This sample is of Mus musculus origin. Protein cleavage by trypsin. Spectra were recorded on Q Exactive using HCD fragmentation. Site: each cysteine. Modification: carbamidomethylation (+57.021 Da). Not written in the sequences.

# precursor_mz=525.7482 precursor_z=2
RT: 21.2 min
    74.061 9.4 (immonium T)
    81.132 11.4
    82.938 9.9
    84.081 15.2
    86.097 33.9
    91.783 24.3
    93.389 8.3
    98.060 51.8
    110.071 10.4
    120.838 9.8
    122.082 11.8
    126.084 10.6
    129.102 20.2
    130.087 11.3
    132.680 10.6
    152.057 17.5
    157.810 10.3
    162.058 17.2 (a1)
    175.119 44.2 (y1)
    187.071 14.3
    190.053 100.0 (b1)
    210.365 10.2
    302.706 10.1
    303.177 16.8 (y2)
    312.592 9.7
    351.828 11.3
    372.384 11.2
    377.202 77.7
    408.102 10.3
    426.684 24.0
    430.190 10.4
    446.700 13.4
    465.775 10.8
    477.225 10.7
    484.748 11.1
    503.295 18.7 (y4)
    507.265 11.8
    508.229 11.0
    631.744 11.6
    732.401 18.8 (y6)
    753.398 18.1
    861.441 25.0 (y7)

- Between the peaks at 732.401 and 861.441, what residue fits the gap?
  Observed 129.040, residue mass 129.043, matched to glutamate (E).

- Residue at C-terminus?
  Arginine, written R.

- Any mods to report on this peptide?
  Yep: acetylation on the N-terminus and oxidation on M1.

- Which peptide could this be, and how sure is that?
  1) [+42.0106]-M[+15.9949]ETQTVQR, 0.99